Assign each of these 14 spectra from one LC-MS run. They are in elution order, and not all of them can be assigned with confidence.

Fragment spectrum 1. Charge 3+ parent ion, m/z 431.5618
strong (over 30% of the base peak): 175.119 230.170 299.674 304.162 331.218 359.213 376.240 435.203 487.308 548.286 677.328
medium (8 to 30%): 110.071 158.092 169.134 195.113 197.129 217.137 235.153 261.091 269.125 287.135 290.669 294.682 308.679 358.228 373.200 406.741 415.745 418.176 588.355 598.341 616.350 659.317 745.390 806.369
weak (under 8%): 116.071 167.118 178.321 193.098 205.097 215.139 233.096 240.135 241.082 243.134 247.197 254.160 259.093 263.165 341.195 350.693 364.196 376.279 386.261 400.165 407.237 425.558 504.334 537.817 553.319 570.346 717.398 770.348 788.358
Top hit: EK(tmt)EELMER (high)
Fragment ions:
- y1-NH3, 158.092
- y1, 175.119
- int(EL-CO), 215.139
- tag ion, 230.170
- int(ME-CO), 233.096
- b2-H2O²⁺, 235.153
- int(EE-H2O), 241.082
- int(EL), 243.134
- int(EE), 259.093
- int(ME), 261.091
- y2-NH3, 287.135
- b3-H2O²⁺, 299.674
- y2, 304.162
- b3²⁺, 308.679
- b4-H2O²⁺, 364.196
- b4²⁺, 373.200
- y3-NH3, 418.176
- prec-H2O³⁺, 425.558
- y3, 435.203
- b2, 487.308
- y4, 548.286
- a3, 588.355
- b3-H2O, 598.341
- b3, 616.350
- y5-H2O, 659.317
- y5, 677.328
- a4, 717.398
- b4, 745.390
- y6-H2O, 788.358
- y6, 806.369

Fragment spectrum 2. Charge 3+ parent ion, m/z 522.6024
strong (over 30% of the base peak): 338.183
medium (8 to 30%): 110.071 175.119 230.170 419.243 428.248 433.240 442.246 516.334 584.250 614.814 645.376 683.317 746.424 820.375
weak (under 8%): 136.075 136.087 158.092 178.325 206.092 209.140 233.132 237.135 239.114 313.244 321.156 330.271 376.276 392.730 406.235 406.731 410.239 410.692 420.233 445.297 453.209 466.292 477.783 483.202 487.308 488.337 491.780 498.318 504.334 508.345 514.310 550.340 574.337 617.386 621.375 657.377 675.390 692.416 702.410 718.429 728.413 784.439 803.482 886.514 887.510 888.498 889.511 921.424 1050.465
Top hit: ASK(tmt)ETHVMDYR (high)
Protein's organism: Homo sapiens
Fragment ions:
- imm(H), 110.071
- imm(Y), 136.075
- y1-NH3, 158.092
- y1, 175.119
- int(HV-CO), 209.140
- tag ion, 230.170
- int(HV), 237.135
- int(TH), 239.114
- y2-NH3, 321.156
- y2, 338.183
- y6²⁺, 410.692
- b6-H2O²⁺, 433.240
- b6²⁺, 442.246
- int(SK(tmt)), 445.297
- y3, 453.209
- int(HVMD), 483.202
- int(K(tmt)E), 487.308
- a3, 488.337
- b7²⁺, 491.780
- b3-H2O, 498.318
- b3, 516.334
- int(SK(tmt)E), 574.337
- y4, 584.250
- b9²⁺, 614.814
- a4, 617.386
- b4, 645.376
- int(SK(tmt)ET), 675.390
- y5, 683.317
- a5, 718.429
- b5-H2O, 728.413
- b5, 746.424
- y6, 820.375
- y7, 921.424
- y8, 1050.465

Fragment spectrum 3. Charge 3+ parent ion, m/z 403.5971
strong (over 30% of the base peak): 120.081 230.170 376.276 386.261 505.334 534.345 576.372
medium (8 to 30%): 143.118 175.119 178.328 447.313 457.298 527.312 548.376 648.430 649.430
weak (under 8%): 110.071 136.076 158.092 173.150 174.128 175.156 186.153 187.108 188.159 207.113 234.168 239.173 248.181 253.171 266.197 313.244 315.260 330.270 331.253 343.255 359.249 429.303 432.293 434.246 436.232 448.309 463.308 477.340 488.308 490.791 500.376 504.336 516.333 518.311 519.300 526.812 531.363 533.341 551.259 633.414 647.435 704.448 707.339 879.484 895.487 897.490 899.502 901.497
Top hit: FK(tmt)AVSAK(tmt) (high)
Protein's organism: Homo sapiens
Fragment ions:
- imm(F), 120.081
- int(VS), 187.108
- tag ion, 230.170
- b2²⁺, 253.171
- y1-NH3, 359.249
- y1, 376.276
- y2-H2O, 429.303
- y2, 447.313
- a2, 477.340
- b2-NH3, 488.308
- b2, 505.334
- y3-H2O, 516.333
- y6²⁺, 531.363
- y3, 534.345
- a3, 548.376
- b3, 576.372
- y4, 633.414
- y5, 704.448

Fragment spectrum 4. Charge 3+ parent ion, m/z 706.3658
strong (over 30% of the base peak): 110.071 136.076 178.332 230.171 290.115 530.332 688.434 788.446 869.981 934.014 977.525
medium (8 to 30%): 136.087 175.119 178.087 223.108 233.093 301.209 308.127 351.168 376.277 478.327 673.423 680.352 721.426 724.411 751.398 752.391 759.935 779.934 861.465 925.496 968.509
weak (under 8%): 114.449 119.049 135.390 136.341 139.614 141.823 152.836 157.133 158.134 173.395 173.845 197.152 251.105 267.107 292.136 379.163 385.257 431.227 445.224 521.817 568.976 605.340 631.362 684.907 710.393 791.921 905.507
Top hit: YSGAYGASVSDEELK(tmt)RR (high)
Protein's organism: Homo sapiens
Fragment ions:
- imm(Y), 136.076
- y1, 175.119
- a2, 223.108
- tag ion, 230.171
- b2-H2O, 233.093
- b2, 251.105
- b3-H2O, 290.115
- b3, 308.127
- a4, 351.168
- b4, 379.163
- y6-NH3²⁺, 521.817
- y6²⁺, 530.332
- y8²⁺, 631.362
- y10²⁺, 724.411
- y11²⁺, 759.935
- y12-NH3²⁺, 779.934
- y12²⁺, 788.446
- y13-NH3²⁺, 861.465
- y13²⁺, 869.981
- y14²⁺, 905.507
- y15-NH3²⁺, 925.496
- y15²⁺, 934.014
- y16-H2O²⁺, 968.509
- y16²⁺, 977.525

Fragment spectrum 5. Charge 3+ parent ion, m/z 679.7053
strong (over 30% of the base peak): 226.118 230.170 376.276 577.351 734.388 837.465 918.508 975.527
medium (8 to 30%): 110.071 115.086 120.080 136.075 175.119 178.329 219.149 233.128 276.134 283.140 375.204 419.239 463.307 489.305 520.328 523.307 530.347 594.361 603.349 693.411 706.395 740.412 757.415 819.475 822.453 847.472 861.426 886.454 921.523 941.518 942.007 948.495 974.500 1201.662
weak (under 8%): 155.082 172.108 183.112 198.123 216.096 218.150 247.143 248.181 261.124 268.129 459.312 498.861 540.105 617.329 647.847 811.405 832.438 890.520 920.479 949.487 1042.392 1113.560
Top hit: K(tmt)MNMLAGPQPYGGSK(tmt) (high)
Protein's organism: Homo sapiens
Fragment ions:
- imm(Y), 136.075
- int(GP), 155.082
- int(PQ-CO), 198.123
- int(PQ), 226.118
- tag ion, 230.170
- int(PY-CO), 233.128
- int(PY), 261.124
- int(GPQ), 283.140
- y1, 376.276
- y6²⁺, 419.239
- y2, 463.307
- b2, 489.305
- y3, 520.328
- y4, 577.351
- b3, 603.349
- a4, 706.395
- b4, 734.388
- y5, 740.412
- a5, 819.475
- y6, 837.465
- b5, 847.472
- a6, 890.520
- b6, 918.508
- y7-NH3, 948.495
- b7, 975.527

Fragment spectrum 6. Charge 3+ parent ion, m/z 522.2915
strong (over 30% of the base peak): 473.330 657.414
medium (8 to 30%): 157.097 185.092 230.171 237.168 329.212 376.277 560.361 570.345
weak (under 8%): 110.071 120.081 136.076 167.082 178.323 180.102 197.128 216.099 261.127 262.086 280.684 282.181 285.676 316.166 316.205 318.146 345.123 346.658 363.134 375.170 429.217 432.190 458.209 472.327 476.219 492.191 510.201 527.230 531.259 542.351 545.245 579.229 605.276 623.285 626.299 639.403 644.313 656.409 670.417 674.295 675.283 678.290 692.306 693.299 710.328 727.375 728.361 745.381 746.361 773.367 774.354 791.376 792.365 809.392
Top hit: IM(ox)NTFSVVPSPK(tmt) (high)
Fragment ions:
- imm(F), 120.081
- int(PS-CO), 157.097
- int(PS-H2O), 167.082
- int(PS), 185.092
- b2-CH4SO, 197.128
- int(NT), 216.099
- tag ion, 230.171
- y2²⁺, 237.168
- b2, 261.127
- int(M(ox)N), 262.086
- y3²⁺, 280.684
- y4²⁺, 329.212
- int(M(ox)NT-H2O), 345.123
- int(M(ox)NT), 363.134
- b3, 375.170
- y1, 376.277
- b4-H2O, 458.209
- y2, 473.330
- b4, 476.219
- int(M(ox)NTF), 510.201
- y3-H2O, 542.351
- y3, 560.361
- b5-H2O, 605.276
- b5, 623.285
- y4-H2O, 639.403
- y4, 657.414
- b6-H2O, 692.306
- b6-NH3, 693.299
- b7-H2O, 791.376
- b7-NH3, 792.365
- b7, 809.392

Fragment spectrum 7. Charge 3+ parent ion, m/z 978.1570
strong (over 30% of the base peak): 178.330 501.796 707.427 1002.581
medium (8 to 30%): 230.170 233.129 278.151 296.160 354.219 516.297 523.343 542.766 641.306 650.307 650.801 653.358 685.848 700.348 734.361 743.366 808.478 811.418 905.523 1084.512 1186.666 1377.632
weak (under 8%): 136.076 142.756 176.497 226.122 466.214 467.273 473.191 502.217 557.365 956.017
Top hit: (tmt)-GQTHSAGTN(deam)GTGVSMEPSPPTPSFK(tmt) picked at isotope +1 (fairly high)
Protein's organism: Homo sapiens
Fragment ions:
- tag ion, 230.170
- int(PPT-H2O), 278.151
- int(PPT), 296.160
- y4²⁺, 354.219
- y7²⁺, 501.796
- b3, 516.297
- y2, 523.343
- b9²⁺, 542.766
- b12-H2O²⁺, 641.306
- b12²⁺, 650.307
- b4, 653.358
- y4, 707.427
- b14-H2O²⁺, 734.361
- b14²⁺, 743.366
- y5, 808.478
- b6, 811.418
- y6, 905.523
- y7, 1002.581
- b9, 1084.512
- y9, 1186.666

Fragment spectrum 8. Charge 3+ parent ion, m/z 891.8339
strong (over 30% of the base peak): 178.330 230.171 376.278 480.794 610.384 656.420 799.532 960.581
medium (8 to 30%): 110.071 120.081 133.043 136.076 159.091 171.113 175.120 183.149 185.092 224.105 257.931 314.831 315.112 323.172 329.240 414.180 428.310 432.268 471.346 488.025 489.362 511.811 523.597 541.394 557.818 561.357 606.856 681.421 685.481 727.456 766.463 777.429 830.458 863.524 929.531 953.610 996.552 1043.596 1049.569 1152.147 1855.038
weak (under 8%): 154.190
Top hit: K(tmt)ITINPGC(cam)VVVDGMPPGVSFK(tmt) (high)
Protein's organism: Homo sapiens
Fragment ions:
- imm(F), 120.081
- imm(C(cam)), 133.043
- tag ion, 230.171
- int(PGC(cam)), 315.112
- y1, 376.278
- y6²⁺, 432.268
- b2, 471.346
- y7²⁺, 480.794
- b9²⁺, 606.856
- y3, 610.384
- b4, 685.481
- y5, 766.463
- b5, 799.532
- y6, 863.524
- b7, 953.610
- y7, 960.581

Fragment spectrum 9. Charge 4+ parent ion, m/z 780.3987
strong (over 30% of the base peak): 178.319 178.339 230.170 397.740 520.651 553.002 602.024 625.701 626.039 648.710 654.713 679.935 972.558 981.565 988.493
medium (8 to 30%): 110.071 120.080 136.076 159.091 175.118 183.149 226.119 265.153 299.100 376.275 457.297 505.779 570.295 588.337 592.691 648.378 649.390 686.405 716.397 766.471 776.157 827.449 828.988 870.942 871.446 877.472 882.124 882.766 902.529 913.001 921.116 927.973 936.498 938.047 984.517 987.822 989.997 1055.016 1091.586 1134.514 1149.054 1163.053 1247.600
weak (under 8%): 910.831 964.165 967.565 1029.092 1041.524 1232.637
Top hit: (tmt)-GGLMQC(cam)EELIAYLRDESEFRDK(tmt) picked at isotope +1 (fairly high)
Protein's organism: Homo sapiens
Fragment ions:
- imm(F), 120.080
- imm(Y), 136.076
- tag ion, 230.170
- y1, 376.275
- y4²⁺, 397.740
- b3, 457.297
- y6²⁺, 505.779
- y7²⁺, 570.295
- b4, 588.337
- b5, 716.397
- y12-NH3²⁺, 870.942
- y12-NH3²⁺ iso1, 871.446
- b15²⁺, 989.997
- b8, 1134.514
- b9, 1247.600

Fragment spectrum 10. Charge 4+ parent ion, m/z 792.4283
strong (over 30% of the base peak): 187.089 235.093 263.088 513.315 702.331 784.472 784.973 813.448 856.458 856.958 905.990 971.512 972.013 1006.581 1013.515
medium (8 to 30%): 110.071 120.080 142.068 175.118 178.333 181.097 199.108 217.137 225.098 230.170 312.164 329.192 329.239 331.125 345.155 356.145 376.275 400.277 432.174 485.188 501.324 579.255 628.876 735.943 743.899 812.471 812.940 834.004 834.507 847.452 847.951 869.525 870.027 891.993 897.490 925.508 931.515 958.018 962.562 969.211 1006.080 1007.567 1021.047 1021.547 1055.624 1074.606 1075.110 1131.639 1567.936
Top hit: MMITSQDVLHSWAVPTLGLK(tmt)TDAIPGR (high)
Protein's organism: Homo sapiens
Fragment ions:
- imm(H), 110.071
- y1, 175.118
- tag ion, 230.170
- a2, 235.093
- b2, 263.088
- y3-NH3, 312.164
- y3, 329.192
- int(SQD), 331.125
- int(SWA), 345.155
- int(TSQD), 432.174
- y5, 513.315
- y10²⁺, 628.876
- y12²⁺, 735.943
- y13²⁺, 784.472
- y13²⁺ iso1, 784.973
- b20³⁺, 813.448
- y14²⁺, 834.004
- y14²⁺ iso1, 834.507
- y15²⁺, 869.525
- y15²⁺ iso1, 870.027
- y23³⁺, 897.490
- y16²⁺, 962.562
- y17²⁺, 1006.080
- y17²⁺ iso1, 1006.581
- y18²⁺, 1074.606
- y18²⁺ iso1, 1075.110
- y13, 1567.936

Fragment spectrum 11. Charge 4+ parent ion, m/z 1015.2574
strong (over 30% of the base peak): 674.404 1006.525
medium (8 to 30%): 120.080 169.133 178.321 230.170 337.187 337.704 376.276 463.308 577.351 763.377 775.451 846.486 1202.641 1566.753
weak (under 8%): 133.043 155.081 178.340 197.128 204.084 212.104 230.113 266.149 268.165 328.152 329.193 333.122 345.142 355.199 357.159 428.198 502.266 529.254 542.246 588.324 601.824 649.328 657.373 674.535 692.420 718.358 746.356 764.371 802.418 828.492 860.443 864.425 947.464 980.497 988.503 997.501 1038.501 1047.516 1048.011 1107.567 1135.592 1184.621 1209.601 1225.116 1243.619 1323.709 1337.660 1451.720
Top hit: TQDSEGSFK(tmt)LEDPTEVTPGLSFFNPVC(cam)ATPNSK(tmt) (fairly high)
Fragment ions:
- imm(F), 120.080
- imm(C(cam)), 133.043
- int(PG), 155.081
- int(PV-CO), 169.133
- int(PV), 197.128
- b2-H2O, 212.104
- b2, 230.113
- tag ion, 230.170
- int(PGL), 268.165
- int(PTE), 328.152
- y4-NH3²⁺, 329.193
- int(C(cam)AT), 333.122
- y4²⁺, 337.704
- b3, 345.142
- int(VTPG), 355.199
- int(PVC(cam)), 357.159
- y1, 376.276
- int(PVC(cam)A), 428.198
- y2, 463.308
- int(PGLSF), 502.266
- y3, 577.351
- y9²⁺, 601.824
- y4-NH3, 657.373
- y4, 674.404
- y5, 775.451
- y6, 846.486
- y7-H2O, 988.503
- y7, 1006.525
- b17-H2O²⁺, 1038.501
- b17²⁺, 1047.516
- b17²⁺ iso1, 1048.011
- y9-H2O, 1184.621
- y9, 1202.641
- b9, 1209.601
- b11, 1451.720
- b12, 1566.753

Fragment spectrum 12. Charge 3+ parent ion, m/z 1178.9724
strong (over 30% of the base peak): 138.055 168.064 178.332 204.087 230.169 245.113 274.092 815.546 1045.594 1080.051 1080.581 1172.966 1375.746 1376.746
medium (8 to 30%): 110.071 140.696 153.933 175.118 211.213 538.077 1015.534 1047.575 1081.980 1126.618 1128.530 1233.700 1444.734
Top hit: (tmt)-LK(tmt)DVQSMDELK(tmt)DVYNHFLLYYGR picked at isotope +1 (low)
Fragment ions:
- imm(H), 110.071
- y1, 175.118
- tag ion, 230.169
- b3, 815.546
- b12²⁺, 1045.594
- prec-NH3³⁺, 1172.966
- b15²⁺, 1233.700
- b8, 1375.746
- b8 iso1, 1376.746
- y11, 1444.734

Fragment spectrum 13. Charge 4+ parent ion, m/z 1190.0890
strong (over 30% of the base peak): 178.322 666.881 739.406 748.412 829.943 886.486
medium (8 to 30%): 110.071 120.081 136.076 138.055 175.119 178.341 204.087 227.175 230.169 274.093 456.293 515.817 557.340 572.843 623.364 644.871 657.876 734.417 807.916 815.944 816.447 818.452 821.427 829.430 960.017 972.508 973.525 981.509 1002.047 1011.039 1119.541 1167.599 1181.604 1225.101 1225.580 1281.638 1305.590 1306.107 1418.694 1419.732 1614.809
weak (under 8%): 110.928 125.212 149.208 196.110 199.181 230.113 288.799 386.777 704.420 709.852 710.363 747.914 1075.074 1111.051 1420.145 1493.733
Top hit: (tmt)-K(tmt)GGVTENTSYYIFTQC(cam)PDGAFEAFPVHNWYNFTPLAR picked at isotope +1 (high)
Protein's organism: Homo sapiens
Fragment ions:
- imm(H), 110.071
- imm(F), 120.081
- imm(Y), 136.076
- y1, 175.119
- int(TQ), 230.113
- tag ion, 230.169
- y4, 456.293
- b6²⁺, 515.817
- y5, 557.340
- b7²⁺, 572.843
- b8²⁺, 623.364
- b9-H2O²⁺, 657.876
- b9²⁺, 666.881
- y6, 704.420
- y11²⁺, 709.852
- b10-H2O²⁺, 739.406
- b10²⁺, 748.412
- y13²⁺, 807.916
- y7, 818.452
- b11-NH3²⁺, 821.427
- b11²⁺, 829.943
- b12²⁺, 886.486
- b13²⁺, 960.017
- y8, 981.509
- y9, 1167.599
- y21²⁺, 1225.101
- y10, 1281.638
- y11, 1418.694
- y13, 1614.809

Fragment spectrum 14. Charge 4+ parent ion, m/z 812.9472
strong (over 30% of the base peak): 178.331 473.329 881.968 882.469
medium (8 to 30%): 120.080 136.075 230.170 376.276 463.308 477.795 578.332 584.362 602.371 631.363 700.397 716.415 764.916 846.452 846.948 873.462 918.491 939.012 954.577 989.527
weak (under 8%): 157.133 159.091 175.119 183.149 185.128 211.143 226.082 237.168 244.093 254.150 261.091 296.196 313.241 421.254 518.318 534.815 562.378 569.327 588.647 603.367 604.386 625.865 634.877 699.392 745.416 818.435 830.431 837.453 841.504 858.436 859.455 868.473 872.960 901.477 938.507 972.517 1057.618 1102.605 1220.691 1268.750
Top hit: SGEK(tmt)PLLGGSLMEYAILSAIAAMNEPK(tmt) (high)
Protein's organism: Homo sapiens
Fragment ions:
- imm(Y), 136.075
- int(AI-CO), 157.133
- int(PL-CO), 183.149
- int(AI), 185.128
- int(PL), 211.143
- int(NE-H2O), 226.082
- tag ion, 230.170
- y2²⁺, 237.168
- int(NE), 244.093
- int(ME), 261.091
- y1, 376.276
- b6²⁺, 421.254
- y2, 473.329
- b7²⁺, 477.795
- b9²⁺, 534.815
- b10-H2O²⁺, 569.327
- b10²⁺, 578.332
- y3-H2O, 584.362
- y3, 602.371
- a4, 603.367
- b11-H2O²⁺, 625.865
- b4, 631.363
- b11²⁺, 634.877
- y4-NH3, 699.392
- b12²⁺, 700.397
- y4, 716.415
- b13²⁺, 764.916
- y5-NH3, 830.431
- b14-H2O²⁺, 837.453
- b6, 841.504
- b14²⁺, 846.452
- b14²⁺ iso1, 846.948
- b15-H2O²⁺, 872.960
- b15-NH3²⁺, 873.462
- b15²⁺, 881.968
- b15²⁺ iso1, 882.469
- y6-NH3, 901.477
- y6, 918.491
- b16²⁺, 938.507
- b16²⁺ iso1, 939.012
- b7, 954.577
- y7, 989.527
- y8, 1102.605
- b11, 1268.750

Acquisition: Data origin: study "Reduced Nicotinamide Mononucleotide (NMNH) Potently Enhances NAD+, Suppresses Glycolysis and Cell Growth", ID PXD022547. organism=Homo sapiens. Experimental condition: material: cultured cells. enzyme=trypsin. For these measurements the instrument was Orbitrap Fusion Lumos and fragmentation was done by HCD.